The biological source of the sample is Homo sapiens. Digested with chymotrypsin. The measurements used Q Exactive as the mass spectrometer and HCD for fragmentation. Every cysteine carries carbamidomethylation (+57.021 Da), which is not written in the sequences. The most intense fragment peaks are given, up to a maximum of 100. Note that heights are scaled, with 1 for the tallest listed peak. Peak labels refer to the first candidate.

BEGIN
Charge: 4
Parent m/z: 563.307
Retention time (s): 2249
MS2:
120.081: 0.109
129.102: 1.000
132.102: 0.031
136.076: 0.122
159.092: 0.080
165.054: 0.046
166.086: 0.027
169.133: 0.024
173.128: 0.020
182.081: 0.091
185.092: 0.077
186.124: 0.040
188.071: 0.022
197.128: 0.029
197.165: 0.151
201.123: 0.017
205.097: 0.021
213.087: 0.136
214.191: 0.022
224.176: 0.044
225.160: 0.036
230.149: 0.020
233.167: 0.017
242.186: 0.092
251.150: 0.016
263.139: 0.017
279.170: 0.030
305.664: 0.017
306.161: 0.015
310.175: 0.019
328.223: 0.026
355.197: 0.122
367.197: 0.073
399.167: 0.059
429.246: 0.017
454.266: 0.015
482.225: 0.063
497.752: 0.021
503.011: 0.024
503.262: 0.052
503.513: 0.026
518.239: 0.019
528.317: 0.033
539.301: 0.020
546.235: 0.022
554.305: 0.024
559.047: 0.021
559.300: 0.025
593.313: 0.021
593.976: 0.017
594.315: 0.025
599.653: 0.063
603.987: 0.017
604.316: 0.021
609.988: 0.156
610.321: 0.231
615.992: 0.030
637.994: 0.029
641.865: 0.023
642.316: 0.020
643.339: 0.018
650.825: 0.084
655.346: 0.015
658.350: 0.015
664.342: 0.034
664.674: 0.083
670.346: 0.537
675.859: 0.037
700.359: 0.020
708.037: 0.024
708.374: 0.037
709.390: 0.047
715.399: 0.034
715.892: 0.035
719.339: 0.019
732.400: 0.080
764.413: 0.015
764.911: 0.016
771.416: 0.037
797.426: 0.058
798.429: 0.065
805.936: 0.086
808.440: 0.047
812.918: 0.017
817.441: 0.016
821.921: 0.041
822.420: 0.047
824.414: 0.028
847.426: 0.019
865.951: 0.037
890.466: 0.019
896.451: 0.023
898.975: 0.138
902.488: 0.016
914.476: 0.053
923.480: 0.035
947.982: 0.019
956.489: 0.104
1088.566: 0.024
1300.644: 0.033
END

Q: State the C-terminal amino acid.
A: Tyrosine, written Y.

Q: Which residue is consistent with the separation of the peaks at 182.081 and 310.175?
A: Observed difference: 128.094. Matching residue: lysine (K). Residue mass: 128.095.

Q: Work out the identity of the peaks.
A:
mz,ion
120.081,Imm-F
136.076,Imm-Y
159.092,Imm-W
182.081,y1
185.092,int PD-CO
186.124,int GK
213.087,int PD
214.191,a2
224.176,b2-H2O
225.160,b2-NH3
242.186,b2
305.664,y5++
310.175,y2
355.197,y6++
367.197,y3
399.167,int PDW
429.246,int KDGK
454.266,b4
482.225,y4
503.011,y16++++
503.262,y16++++ 13C
503.513,y16++++ 13C2
546.235,int PDWF
559.047,parent-NH3++++
559.300,parent-NH3++++ 13C
599.653,y14+++
610.321,y5
637.994,y15+++
670.346,y16+++
675.859,y11++
708.037,y17+++
708.374,y17+++ 13C
709.390,y6
732.400,y12++
771.416,b12++
797.426,y13-NH3++
805.936,y13++
824.414,y7
890.466,y14-NH3++
898.975,y14++
947.982,y15-NH3++
956.489,y15++

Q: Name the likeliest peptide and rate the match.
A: KIPDWFLNRQKDVKDGKY, 99%